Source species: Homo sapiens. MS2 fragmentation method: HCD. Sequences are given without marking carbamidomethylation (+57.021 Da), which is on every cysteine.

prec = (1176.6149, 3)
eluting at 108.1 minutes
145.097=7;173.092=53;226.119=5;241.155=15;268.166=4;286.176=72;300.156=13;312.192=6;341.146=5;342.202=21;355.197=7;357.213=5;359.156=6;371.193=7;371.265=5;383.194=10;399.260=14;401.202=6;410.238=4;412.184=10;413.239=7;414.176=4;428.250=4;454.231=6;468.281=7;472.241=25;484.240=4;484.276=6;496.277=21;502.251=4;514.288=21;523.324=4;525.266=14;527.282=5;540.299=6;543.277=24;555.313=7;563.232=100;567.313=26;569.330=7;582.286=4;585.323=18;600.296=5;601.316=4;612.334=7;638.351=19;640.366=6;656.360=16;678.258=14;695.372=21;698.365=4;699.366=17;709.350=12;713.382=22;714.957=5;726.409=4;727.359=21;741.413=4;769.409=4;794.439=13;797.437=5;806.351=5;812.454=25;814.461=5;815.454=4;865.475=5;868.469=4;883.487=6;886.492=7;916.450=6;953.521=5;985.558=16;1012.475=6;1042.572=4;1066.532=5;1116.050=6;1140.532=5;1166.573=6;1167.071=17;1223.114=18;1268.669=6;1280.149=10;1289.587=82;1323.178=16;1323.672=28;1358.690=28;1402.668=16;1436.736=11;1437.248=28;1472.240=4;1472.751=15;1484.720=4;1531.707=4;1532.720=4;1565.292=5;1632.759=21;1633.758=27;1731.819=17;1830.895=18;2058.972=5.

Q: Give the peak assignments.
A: 563.232 y6 | 678.258 y7 | 806.351 y8 | 1289.587 y12 | 1402.668 y13 | 1531.707 y14 | 1632.759 y15 | 1731.819 y16 | 1830.895 y17 | 1116.050 y21++ | 1166.573 y22++ | 1223.114 y23++ | 1323.178 y25++ | 1358.690 y26++ | 1436.736 y28++ | 1565.292 y31++ | 173.092 b2 | 286.176 b3 | 399.260 b4 | 514.288 b5 | 585.323 b6 | 656.360 b7 | 713.382 b8 | 812.454 b9 | 883.487 b10 | 268.166 b3-H2O | 496.277 b5-H2O | 567.313 b6-H2O | 638.351 b7-H2O | 695.372 b8-H2O | 794.439 b9-H2O | 865.475 b10-H2O | 145.097 a2 | 371.265 a4 | 300.156 LDA internal | 342.202 LLD internal | 355.197 PKE internal | 371.193 LDAA internal | 401.202 TAEV internal | 413.239 ALLD internal | 468.281 EIPK internal | 484.240 PKEE internal | 612.334 PKEEK internal | 727.359 PKEEKD internal | 1323.672 y25++ 13C | 1437.248 y28++ 13C | 1532.720 y14 13C | 1633.758 y15 13C

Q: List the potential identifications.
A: TALLDAAGVASLLTTAEVVVTEIPKEEKDPGMGAM, probability 0.99

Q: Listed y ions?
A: y6, y7, y8, y12, y13, y14, y15, y16, y17, y21, y22, y23, y25, y26, y28 and y31.

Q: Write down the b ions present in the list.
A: b2, b3, b4, b5, b6, b7, b8, b9 and b10.

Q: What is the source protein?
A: 60 kDa heat shock protein, mitochondrial (HSPD1, P10809), residues 527 to 561.